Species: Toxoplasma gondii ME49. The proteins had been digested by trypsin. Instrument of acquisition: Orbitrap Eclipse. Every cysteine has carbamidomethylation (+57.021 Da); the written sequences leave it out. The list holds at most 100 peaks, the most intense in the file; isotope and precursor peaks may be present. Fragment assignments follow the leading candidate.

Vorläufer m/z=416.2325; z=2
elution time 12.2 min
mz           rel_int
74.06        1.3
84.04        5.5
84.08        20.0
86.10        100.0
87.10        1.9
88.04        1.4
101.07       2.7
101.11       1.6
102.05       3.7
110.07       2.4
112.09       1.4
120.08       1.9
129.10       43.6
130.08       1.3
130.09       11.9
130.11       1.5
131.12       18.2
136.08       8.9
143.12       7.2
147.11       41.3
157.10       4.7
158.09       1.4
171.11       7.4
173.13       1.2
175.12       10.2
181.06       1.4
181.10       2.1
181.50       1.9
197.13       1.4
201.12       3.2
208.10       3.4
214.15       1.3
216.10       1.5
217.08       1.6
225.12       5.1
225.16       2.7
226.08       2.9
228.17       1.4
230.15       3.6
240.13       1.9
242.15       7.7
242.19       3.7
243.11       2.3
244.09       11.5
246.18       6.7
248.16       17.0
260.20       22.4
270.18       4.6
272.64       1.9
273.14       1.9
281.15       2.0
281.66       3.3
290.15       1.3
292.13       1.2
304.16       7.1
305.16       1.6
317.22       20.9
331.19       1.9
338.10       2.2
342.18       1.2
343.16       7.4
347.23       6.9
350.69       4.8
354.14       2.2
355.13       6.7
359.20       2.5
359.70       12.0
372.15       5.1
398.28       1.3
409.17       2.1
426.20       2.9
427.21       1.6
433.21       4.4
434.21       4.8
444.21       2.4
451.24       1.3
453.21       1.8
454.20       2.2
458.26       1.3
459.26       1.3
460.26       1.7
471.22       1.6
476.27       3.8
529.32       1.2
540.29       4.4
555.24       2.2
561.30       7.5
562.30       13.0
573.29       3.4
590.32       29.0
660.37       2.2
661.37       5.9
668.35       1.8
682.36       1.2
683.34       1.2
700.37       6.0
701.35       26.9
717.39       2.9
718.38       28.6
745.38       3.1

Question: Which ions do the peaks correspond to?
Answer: 147.11 (y1); 248.16 (y2); 347.23 (y3); 476.27 (y4); 590.32 (y5); 718.38 (y6); 242.15 (b2); 129.10 (y1-H2O); 130.09 (y1-NH3); 230.15 (y2-H2O); 458.26 (y4-H2O); 573.29 (y5-NH3); 700.37 (y6-H2O); 701.35 (y6-NH3); 350.69 (y6-H2O++); 225.12 (b2-NH3); 214.15 (a2); 173.13 (internal VT-CO); 201.12 (internal VT); 216.10 (internal NE-CO); 226.08 (internal NE-H2O); 243.11 (internal QN); 244.09 (internal NE); 343.16 (internal NEV); 354.14 (internal QNE-H2O); 372.15 (internal QNE); 444.21 (internal NEVT); 471.22 (internal QNEV); 74.06 (Imm-T); 84.04 (Imm-E-H2O); 84.08 (Imm-K-NH3); 86.10 (Imm-L/I); 101.07 (Imm-Q); 101.11 (Imm-K); 102.05 (Imm-E); 87.10 (Imm-L/I isotope); 130.11 (y1-H2O isotope)

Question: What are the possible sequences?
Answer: LQNEVTK (0.99)

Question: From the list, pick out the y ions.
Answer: y1, y2, y3, y4, y5 and y6.